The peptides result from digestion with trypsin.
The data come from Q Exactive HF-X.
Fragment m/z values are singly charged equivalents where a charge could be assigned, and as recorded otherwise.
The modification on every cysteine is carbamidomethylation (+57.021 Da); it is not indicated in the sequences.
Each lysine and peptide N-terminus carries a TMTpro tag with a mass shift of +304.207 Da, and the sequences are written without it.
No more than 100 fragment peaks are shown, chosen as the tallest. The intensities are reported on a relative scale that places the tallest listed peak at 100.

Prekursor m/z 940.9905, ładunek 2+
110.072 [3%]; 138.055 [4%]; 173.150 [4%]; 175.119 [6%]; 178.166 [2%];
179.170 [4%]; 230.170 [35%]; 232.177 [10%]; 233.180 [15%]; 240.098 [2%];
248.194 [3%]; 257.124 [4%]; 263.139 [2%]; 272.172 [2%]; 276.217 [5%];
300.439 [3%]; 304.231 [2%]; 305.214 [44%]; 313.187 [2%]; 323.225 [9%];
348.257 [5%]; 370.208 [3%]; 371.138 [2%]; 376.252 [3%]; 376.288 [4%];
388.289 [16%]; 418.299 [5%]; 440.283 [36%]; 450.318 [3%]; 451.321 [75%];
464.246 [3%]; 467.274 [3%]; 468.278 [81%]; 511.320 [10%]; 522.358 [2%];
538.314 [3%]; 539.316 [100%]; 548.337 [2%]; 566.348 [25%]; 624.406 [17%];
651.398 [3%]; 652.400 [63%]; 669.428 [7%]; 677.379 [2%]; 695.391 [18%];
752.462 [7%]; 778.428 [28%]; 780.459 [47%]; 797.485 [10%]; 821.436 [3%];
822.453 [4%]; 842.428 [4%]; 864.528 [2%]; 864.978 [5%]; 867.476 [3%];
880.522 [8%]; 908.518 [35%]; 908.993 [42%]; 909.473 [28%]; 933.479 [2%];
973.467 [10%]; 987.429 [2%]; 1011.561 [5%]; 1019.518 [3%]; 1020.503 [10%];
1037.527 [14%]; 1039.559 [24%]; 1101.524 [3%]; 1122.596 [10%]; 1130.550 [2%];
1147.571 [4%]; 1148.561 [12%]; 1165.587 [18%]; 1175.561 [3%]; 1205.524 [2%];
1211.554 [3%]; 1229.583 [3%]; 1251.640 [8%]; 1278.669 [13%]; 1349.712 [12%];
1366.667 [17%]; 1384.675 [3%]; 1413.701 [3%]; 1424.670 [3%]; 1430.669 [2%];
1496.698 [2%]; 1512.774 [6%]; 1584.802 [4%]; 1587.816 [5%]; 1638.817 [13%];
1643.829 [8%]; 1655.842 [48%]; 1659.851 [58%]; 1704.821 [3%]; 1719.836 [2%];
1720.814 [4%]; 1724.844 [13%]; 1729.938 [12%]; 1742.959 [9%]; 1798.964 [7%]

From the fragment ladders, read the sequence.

Precursor m/z 940.9905 at 2+ works out to 1879.966 Da neutral mass.

The y series goes from the C-terminus, and its starting value is water plus a proton (19.018):
y1 451.321: +432.303 = K(+304.21)
y2 566.348: +115.027 = D
y3 695.391: +129.043 = E
y4 842.428: +147.037 = M(+15.99)
y5 973.467: +131.039 = M
y6 1101.524: +128.057 = Q
y7 1229.583: +128.059 = Q
y9 1413.701: +184.118 = tentatively A + L/I, order unknown
MH+ - last y ion: 467.27 = Y with the terminal +304.21

We read the b series from the N-terminus, starting from a proton (1.007):
b1 468.278: +467.271 = Y with the terminal +304.21
b2 539.316: +71.038 = A
b3 652.400: +113.084 = L/I
b4 780.459: +128.059 = Q
b5 908.518: +128.059 = Q
b6 1039.559: +131.041 = M
b 1430.669: +391.110 = an open gap
Taking water and the last b ion from MH+ leaves 432.29 = K(+304.21)

Matched to YAIQQMM(+15.99)EDK, 1879.967 Da calc. The masses do not tell L from I, so that choice is not read from the ladders.

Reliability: 99%
Ions assigned:
ion	m/z
internal QQ	257.124
intact tag	305.214
internal AIQ	313.187
internal IQQ	370.208
a1	440.283
y1	451.321
b1	468.278
a2	511.320
b2	539.316
y2-18	548.337
y2	566.348
a3	624.406
b3	652.400
y3-18	677.379
y3	695.391
a4	752.462
y4-64	778.428
b4	780.459
y4	842.428
a5	880.522
b5	908.518
precursor-64^2+	908.993
y5-64	909.473
y5	973.467
a6	1011.561
y6-64	1037.527
b6	1039.559
y6	1101.524
b7-64	1122.596
y7-64	1165.587
y7	1229.583
b8-64	1251.640
y8-64	1278.669
y9-64	1349.712
b9-64	1366.667
y9	1413.701
b9	1430.669